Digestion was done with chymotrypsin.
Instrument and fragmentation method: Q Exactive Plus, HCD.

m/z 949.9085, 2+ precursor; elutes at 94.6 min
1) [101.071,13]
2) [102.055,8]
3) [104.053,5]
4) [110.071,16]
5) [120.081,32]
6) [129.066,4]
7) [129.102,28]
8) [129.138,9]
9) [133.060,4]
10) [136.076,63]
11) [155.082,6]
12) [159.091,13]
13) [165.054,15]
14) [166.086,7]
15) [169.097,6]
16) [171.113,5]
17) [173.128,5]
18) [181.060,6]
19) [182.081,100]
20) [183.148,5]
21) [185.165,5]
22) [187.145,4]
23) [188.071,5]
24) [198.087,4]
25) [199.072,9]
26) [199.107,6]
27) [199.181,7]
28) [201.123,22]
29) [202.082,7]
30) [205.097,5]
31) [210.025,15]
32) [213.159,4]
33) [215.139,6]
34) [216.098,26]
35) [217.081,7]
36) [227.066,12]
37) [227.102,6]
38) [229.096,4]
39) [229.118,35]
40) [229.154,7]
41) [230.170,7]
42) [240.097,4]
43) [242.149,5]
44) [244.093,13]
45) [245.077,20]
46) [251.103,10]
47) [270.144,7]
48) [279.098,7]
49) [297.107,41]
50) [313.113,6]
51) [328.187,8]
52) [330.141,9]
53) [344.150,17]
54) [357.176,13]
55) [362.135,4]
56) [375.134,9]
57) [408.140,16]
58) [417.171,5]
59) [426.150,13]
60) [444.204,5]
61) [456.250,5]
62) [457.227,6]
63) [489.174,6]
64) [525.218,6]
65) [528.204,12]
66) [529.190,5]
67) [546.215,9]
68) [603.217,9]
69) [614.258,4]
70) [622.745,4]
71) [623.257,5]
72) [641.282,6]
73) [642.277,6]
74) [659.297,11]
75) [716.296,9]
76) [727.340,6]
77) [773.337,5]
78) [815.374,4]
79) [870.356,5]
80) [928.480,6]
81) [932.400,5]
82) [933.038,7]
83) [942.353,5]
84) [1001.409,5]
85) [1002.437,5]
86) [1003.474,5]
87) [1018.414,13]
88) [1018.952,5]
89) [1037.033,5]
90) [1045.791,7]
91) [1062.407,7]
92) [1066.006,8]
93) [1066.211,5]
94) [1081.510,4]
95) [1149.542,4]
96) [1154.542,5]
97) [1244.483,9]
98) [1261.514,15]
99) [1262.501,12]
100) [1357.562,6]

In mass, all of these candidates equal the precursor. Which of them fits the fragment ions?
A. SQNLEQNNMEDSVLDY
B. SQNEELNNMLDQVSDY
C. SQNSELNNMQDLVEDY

Option C, SQNSELNNMQDLVEDY. Tally of matched b and y ions: 4 for A, 4 for B and 12 for C.

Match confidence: 0.99
Explained peaks:
182.08	y1
136.08	imm Y
297.11	y2
229.12	int DL
216.10	b2
201.12	int DL-CO
245.08	int ED
408.14	y3-H2O
1261.51	b11
244.09	int QD
101.07	imm Q
426.15	y3
1018.41	b9
357.18	int ELN
227.07	int ED-H2O
528.20	b5-H2O
659.30	b6
546.22	b5
199.07	b2-NH3
1244.48	b11-NH3
375.13	int MQD
330.14	b3
102.06	imm E
328.19	int DLV
279.10	y2-H2O
217.08	int SE
202.08	int NS
489.17	int NMQD
525.22	y4
457.23	int DLVE
1357.56	b12-NH3
641.28	b6-H2O
642.28	b6-NH3
313.11	b3-NH3
773.34	b7
104.05	imm M
870.36	b8-NH3
417.17	b4
185.17	int LV-CO
529.19	b5-NH3
198.09	b2-H2O
213.16	int LV